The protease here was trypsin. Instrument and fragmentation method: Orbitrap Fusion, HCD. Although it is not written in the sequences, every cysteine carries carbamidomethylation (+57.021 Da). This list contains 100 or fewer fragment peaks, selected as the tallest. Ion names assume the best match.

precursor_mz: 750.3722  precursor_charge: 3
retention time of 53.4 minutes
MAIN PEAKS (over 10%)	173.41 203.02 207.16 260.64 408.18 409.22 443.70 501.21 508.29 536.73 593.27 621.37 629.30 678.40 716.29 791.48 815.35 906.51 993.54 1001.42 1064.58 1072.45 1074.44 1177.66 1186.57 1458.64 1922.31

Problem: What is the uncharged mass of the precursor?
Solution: 2248.095 Da, i.e. (m/z − 1.00728) × 3.

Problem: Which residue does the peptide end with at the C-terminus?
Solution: R = arginine.

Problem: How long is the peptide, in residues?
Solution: The peptide has 21 residues.

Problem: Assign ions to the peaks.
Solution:
- y3, 409.22
- y4, 508.29
- y5, 621.37
- y6, 678.40
- y7, 791.48
- y8, 906.51
- y9, 993.54
- y10, 1064.58
- y11, 1177.66
- b6, 716.29
- b7, 815.35
- b7(2+), 408.18
- b8(2+), 443.70
- b9, 1001.42
- b9(2+), 501.21
- b10, 1072.45
- b10(2+), 536.73
- b11(2+), 593.27
- b14, 1458.64

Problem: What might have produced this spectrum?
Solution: HNMGFEVADALASDLGIVFSR [99%]

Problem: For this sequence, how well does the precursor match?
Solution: That is an error of +0.1 ppm, since the calculated m/z is 750.3722.

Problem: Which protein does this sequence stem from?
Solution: Peptidyl-tRNA hydrolase (pth, A0A0D8FVC3), residues 22 to 42.

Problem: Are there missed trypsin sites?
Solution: None were missed.